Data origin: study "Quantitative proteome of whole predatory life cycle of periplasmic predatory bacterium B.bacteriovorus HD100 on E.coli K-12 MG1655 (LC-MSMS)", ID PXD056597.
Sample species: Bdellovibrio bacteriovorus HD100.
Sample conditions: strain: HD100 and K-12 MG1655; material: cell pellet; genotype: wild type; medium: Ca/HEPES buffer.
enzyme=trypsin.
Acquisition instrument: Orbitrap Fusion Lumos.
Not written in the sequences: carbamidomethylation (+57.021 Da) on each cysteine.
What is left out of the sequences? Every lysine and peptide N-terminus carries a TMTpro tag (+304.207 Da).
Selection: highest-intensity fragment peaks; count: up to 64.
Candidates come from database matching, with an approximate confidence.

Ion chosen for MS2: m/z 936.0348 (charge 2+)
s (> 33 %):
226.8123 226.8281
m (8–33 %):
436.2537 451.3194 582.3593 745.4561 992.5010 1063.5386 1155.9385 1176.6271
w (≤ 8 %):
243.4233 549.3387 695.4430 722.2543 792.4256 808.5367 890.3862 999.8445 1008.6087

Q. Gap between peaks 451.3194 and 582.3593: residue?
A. The two peaks differ by 131.0399; this matches methionine (M), residue mass 131.0405.

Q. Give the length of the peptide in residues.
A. Peptide length = 11 residues.

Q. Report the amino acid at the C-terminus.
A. Lysine (K).

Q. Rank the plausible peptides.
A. MINEAEALLMK (confidence 99%)

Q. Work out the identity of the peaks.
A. 436.2537 = b1, 451.3194 = y1, 549.3387 = b2, 582.3593 = y2, 695.4430 = y3, 792.4256 = b4, 992.5010 = b6, 1008.6087 = y6, 1063.5386 = b7, 1176.6271 = b8

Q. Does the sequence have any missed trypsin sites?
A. Missed cleavages: none.

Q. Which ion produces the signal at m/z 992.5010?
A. At m/z 992.5010: b6, corresponding to the first 6 residues (MINEAE), charge 1+.

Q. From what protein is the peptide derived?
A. Uncharacterized protein (Bd1991, Q6MLL6), residues 92 to 102.